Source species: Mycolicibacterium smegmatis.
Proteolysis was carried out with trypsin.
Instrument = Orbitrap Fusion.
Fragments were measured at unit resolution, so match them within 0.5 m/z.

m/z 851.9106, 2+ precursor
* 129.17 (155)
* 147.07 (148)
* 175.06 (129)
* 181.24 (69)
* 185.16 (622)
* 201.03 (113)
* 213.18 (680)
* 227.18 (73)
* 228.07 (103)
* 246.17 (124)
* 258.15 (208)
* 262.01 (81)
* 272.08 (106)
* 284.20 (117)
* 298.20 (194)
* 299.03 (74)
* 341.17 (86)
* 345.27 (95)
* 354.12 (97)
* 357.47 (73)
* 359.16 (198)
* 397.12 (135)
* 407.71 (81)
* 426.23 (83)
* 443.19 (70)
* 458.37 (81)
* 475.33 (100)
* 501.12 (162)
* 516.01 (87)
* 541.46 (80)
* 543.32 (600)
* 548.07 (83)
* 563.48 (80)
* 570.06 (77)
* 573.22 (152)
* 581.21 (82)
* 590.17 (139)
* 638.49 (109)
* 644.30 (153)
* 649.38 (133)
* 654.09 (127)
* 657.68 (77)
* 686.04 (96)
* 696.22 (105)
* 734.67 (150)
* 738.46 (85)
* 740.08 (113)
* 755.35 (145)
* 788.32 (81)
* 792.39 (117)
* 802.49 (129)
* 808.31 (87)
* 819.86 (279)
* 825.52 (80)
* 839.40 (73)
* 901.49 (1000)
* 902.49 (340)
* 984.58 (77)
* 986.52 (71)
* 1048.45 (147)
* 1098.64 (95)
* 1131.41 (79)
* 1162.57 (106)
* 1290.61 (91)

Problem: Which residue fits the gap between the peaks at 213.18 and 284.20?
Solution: The interval measures 71.02 and matches alanine (A), residue mass 71.04.

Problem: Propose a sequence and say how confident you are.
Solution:
1. IVAEGANM(+15.99)PC(+57.02)TPEAVK (prob. 0.99)

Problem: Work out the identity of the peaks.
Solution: 129.17 -> y1-H2O | 147.07 -> y1 | 185.16 -> a2 | 213.18 -> b2 | 246.17 -> y2 | 284.20 -> b3 | 543.32 -> y5 | 644.30 -> y6 | 802.49 -> b8 | 901.49 -> y8 | 902.49 -> y8 iso1 | 1048.45 -> y9 | 1162.57 -> y10 | 1290.61 -> y12

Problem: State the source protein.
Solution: Glutamate dehydrogenase (MSMEI_5292, I7GFB9), residues 343 to 358.

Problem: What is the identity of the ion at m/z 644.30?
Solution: m/z 644.30 is due to y6, that is, the last 6 residues (TPEAVK), charge 1+.

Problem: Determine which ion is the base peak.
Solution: m/z 901.49 is due to y8, that is, the last 8 residues (PCTPEAVK), charge 1+.